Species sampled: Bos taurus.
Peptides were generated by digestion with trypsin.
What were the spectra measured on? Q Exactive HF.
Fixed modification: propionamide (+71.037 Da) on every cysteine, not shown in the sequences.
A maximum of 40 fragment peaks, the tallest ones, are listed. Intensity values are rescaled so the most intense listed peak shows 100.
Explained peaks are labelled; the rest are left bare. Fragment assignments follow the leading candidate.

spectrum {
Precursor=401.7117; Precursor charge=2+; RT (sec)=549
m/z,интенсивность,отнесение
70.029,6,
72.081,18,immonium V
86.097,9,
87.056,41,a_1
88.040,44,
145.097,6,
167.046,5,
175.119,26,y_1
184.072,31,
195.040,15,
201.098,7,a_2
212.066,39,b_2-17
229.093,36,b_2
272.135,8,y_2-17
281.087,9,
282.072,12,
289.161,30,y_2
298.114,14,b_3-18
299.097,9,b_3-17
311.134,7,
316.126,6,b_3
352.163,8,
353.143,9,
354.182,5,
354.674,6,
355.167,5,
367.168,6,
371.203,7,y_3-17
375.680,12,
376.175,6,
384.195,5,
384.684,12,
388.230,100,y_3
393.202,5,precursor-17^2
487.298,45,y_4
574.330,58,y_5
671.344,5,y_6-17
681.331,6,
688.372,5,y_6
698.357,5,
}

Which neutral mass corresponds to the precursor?
The neutral mass is 801.409 Da, from (m/z − 1.00728) × 2.

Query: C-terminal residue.
Arginine, i.e. R.

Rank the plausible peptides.
NNSVVNR [near certain]